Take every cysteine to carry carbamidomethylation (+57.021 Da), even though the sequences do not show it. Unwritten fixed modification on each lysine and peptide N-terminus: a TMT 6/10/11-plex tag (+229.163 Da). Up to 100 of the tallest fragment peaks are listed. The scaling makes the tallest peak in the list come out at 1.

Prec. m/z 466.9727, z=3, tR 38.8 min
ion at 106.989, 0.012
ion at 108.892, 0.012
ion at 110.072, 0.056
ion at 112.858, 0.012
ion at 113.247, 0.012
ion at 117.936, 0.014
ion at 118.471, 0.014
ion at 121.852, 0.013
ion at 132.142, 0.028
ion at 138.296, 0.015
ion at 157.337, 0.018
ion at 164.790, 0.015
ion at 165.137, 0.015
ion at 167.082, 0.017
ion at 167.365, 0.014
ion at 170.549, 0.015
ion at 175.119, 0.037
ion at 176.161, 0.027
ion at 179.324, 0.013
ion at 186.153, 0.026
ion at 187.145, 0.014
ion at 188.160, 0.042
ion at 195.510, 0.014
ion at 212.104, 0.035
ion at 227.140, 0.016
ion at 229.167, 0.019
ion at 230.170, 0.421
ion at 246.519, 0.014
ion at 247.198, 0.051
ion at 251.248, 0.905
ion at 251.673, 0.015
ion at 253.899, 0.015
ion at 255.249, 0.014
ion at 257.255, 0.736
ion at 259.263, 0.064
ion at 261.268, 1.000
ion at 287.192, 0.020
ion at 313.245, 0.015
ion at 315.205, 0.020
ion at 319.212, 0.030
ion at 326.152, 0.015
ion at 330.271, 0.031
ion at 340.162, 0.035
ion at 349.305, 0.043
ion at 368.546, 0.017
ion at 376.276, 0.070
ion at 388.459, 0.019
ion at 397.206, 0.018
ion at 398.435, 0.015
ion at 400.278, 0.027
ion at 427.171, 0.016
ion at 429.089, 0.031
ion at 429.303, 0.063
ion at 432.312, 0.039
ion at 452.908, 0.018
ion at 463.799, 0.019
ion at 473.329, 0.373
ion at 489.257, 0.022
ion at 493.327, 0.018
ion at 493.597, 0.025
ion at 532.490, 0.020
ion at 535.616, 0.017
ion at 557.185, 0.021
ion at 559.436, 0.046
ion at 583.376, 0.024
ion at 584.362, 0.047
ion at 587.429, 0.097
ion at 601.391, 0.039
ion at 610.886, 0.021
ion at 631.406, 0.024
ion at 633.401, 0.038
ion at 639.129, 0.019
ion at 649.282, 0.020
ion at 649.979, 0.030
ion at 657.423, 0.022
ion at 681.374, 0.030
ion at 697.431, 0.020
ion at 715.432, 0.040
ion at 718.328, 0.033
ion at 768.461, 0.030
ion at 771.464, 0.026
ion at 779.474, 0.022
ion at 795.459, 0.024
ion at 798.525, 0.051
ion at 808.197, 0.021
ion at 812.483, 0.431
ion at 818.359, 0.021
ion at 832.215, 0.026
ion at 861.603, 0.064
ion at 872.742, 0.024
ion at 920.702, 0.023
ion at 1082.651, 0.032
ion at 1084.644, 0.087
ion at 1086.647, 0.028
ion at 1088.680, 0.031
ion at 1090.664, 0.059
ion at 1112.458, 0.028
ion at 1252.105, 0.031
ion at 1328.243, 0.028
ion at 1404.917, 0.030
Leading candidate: KPGGAGPK (prob. 98%)
Mods: only the fixed ones | Monoisotopic mass: 1397.8963 Da | Mass error: -0.0 ppm | Explained intensity: 26% | Cleavages seen: 5 of 7 | Protein match: non-specific serine/threonine protein kinase (MGAL_10B016856, A0A8B6GRS5) | Protein positions: 334-341 | Precursor neutral mass: 1397.896 Da | Stretches of unproven order: A5-G6
Ion assignments:
230.170,tag ion
376.276,y1
463.799,b6²⁺
473.329,y2
559.436,a1
583.376,y4-H2O
584.362,y4-NH3
587.429,b1
601.391,y4
715.432,y6
795.459,y7-NH3
798.525,b4
812.483,y7

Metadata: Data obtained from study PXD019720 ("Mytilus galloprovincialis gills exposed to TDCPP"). Organism: Mytilus galloprovincialis. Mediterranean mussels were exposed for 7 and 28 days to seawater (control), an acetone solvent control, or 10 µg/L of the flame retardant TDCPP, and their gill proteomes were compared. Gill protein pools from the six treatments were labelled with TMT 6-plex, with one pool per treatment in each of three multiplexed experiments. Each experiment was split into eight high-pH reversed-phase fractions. Digestion of the proteins employed trypsin. The experiment used LTQ Orbitrap Elite as its mass spectrometer.